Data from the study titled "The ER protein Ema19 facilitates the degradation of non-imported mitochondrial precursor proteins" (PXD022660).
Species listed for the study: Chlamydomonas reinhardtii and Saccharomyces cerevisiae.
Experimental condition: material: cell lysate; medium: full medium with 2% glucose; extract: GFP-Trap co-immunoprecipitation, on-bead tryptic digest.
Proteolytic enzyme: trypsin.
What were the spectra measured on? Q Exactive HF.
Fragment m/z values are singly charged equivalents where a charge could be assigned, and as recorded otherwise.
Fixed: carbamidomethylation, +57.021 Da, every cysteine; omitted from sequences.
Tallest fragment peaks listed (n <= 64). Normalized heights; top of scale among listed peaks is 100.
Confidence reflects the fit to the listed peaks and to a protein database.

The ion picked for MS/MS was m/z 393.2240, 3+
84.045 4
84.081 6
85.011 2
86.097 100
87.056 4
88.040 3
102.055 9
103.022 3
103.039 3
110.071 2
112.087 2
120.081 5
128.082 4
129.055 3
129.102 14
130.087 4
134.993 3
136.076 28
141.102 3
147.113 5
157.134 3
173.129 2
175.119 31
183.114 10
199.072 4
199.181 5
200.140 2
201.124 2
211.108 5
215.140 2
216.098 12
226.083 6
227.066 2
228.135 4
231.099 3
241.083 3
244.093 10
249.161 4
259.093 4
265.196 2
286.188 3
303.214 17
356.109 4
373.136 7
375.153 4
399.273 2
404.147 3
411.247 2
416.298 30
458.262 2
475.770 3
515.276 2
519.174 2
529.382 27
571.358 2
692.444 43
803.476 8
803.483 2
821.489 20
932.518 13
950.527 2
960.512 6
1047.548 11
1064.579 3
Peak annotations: 84.045 = immonium E-H2O | 84.081 = immonium K-NH3 | 86.097 = immonium L/I | 87.056 = immonium N | 102.055 = immonium E | 112.087 = immonium R-NH3 | 136.076 = immonium Y | 175.119 = y1 | 200.140 = a2 | 211.108 = b2-NH3 | 216.098 = int. NE-CO | 226.083 = int. NE-H2O | 228.135 = b2 | 231.099 = int. EE-CO | 241.083 = int. EE-H2O | 244.093 = int. NE | 259.093 = int. EE | 265.196 = y4++ | 286.188 = y2-NH3 | 303.214 = y2 | 373.136 = int. NEE | 399.273 = y3-NH3 | 411.247 = y6++ | 416.298 = y3 | 475.770 = y7++ | 529.382 = y4 | 692.444 = y5 | 803.476 = y6-H2O | 821.489 = y6 | 932.518 = y7-H2O | 950.527 = y7 | 1047.548 = y8-NH3 | 1064.579 = y8
Top candidate: LNEEYLIKR 99%
Mods: none
Theoretical neutral mass: 1176.6503 Da
Explained intensity: 79%
Cleavages seen: 8 of 8
From protein: Acetyl-CoA carboxylase (ACC1, Q00955)
Position in protein: 2130-2138
Measured neutral mass: 1176.650 Da